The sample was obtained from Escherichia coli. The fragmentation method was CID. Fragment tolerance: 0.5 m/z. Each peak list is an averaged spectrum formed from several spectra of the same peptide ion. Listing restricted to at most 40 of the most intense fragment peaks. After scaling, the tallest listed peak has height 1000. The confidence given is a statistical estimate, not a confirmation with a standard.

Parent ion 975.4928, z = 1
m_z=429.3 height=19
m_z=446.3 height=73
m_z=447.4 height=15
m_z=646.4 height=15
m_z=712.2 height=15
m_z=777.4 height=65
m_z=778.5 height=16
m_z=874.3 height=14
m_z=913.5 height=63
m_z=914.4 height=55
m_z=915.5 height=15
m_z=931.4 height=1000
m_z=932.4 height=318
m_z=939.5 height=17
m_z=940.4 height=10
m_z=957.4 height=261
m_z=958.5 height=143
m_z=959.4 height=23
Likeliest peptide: TPMAESIAR, 99%
PTMs: none
Calculated mass: 974.4855 Da
Backbone bonds with an ion: 2 of 8
Order not fixed by the main ion series: T1-P2, M3-E5, S6-R9
Ions assigned: 446.3 (y4), 447.4 (y4 iso1), 777.4 (y7), 778.5 (y7 iso1), 957.4 (p-H2O)